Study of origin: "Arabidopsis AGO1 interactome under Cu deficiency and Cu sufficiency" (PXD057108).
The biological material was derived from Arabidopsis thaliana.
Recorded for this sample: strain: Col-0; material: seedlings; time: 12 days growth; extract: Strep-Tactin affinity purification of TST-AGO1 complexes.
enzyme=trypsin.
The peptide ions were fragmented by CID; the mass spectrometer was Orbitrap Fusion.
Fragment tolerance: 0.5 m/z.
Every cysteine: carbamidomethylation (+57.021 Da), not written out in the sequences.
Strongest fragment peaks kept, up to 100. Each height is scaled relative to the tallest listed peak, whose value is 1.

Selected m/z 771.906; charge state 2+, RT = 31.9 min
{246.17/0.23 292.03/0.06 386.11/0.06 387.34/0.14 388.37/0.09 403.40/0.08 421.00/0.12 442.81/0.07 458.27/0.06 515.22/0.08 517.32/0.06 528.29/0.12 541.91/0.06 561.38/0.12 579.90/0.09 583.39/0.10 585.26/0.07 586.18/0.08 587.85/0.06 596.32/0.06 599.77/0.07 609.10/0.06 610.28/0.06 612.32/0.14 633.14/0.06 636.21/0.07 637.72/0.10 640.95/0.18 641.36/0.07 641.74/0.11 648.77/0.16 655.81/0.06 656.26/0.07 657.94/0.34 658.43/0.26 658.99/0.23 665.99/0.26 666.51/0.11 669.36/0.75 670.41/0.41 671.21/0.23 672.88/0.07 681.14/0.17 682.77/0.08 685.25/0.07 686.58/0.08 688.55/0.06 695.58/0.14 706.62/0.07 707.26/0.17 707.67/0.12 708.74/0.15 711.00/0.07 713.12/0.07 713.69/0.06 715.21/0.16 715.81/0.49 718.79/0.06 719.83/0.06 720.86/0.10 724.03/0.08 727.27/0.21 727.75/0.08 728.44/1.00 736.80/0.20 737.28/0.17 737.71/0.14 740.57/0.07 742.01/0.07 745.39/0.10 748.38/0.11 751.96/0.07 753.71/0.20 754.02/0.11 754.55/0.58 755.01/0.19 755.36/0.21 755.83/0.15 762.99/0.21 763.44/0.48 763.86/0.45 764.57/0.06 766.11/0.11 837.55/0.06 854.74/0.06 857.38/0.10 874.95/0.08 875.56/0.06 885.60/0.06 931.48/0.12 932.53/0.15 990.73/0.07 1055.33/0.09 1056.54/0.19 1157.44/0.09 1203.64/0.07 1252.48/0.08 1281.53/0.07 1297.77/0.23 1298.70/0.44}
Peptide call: IVQFSNGKGPGPDAR 99%
PTMs: none | Chemical formula: C67H107N21O21 | Theoretical neutral mass: 1541.7950 Da | Explained intensity: 32% | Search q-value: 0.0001 | Source protein: Ethanolamine-phosphate cytidylyltransferase (PECT1, Q9ZVI9) | Protein's organism: Arabidopsis thaliana | Precursor neutral mass: 1541.797 Da | Order not shown by the fragments: Q3-F4, S5-K8, P12-D13, A14-R15
Fragment assignments:
ion	m/z
y2	246.17
y4	458.27
y5	515.22
y11++	528.29
y6	612.32
y13++	665.99
y7	669.36
y7 iso1	670.41
y14++	715.81
b7-H2O	728.44
precursor-H2O++	762.99
precursor-NH3++	763.86
y9-NH3	837.55
b8-NH3	857.38
b9	931.48
y11	1055.33
b13	1297.77